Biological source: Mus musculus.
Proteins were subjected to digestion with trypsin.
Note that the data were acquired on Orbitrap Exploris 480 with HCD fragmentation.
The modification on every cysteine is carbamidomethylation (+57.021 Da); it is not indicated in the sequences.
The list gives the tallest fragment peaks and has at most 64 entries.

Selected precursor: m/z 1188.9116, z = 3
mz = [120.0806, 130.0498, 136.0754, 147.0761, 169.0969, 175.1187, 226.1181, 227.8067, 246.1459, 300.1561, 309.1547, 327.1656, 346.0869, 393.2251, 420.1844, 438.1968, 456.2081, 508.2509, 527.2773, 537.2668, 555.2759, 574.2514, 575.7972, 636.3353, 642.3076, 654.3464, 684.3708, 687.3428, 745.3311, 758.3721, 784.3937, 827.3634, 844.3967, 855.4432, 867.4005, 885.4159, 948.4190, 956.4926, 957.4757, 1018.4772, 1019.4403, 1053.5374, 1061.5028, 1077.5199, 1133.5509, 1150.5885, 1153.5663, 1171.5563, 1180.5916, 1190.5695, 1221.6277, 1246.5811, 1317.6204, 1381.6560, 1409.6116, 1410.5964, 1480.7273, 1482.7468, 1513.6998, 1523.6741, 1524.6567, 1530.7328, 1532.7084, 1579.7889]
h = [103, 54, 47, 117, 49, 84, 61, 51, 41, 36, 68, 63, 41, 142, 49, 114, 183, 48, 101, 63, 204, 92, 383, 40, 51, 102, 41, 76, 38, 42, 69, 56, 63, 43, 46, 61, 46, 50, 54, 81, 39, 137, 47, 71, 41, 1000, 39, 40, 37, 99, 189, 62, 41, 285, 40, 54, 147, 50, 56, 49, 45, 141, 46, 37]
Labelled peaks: -
Suggested sequence: no confident match